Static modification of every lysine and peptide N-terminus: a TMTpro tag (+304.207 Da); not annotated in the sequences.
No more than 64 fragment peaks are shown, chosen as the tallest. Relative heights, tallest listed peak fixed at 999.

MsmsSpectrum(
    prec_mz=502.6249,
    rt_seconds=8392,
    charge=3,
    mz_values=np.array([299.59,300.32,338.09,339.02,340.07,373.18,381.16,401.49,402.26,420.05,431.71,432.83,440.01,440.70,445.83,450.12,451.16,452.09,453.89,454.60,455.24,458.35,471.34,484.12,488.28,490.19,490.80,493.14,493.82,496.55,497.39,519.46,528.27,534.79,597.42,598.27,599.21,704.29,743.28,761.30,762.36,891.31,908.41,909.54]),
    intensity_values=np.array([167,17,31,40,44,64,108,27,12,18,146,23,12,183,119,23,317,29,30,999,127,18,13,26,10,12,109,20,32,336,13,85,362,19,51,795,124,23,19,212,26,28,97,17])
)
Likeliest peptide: DLGNGFFK (0.99)
Molecular formula: C58[13C]14H110N12[15N]4O18
Theoretical neutral mass: 1504.8535 Da
Mass error: -0.4 ppm
Protein: RNA polymerase II-associated protein 3 (Rpap3, Q9D706)
Position in protein: 289-296
Neutral mass: 1504.853 Da
Order taken from the database: D1-N4
Assigned peaks: 299.59 (y2^2), 373.18 (y3^2), 381.16 (b5^2), 445.83 (b6-18^2), 451.16 (y1), 452.09 (y1 isotope), 454.60 (b6^2), 496.55 (prec-18^3), 519.46 (b7-18^2), 528.27 (b7^2), 598.27 (y2), 599.21 (y2 isotope), 704.29 (b4), 761.30 (b5), 762.36 (b5 isotope), 891.31 (b6-17), 908.41 (b6), 909.54 (b6 isotope)

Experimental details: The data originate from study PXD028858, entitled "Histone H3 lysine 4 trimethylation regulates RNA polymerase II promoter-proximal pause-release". Organism of origin: Mus musculus. Enzyme: trypsin. Tandem mass spectra were obtained on Orbitrap Fusion Lumos by means of CID fragmentation. Expect fragment mass errors of up to 0.5 m/z.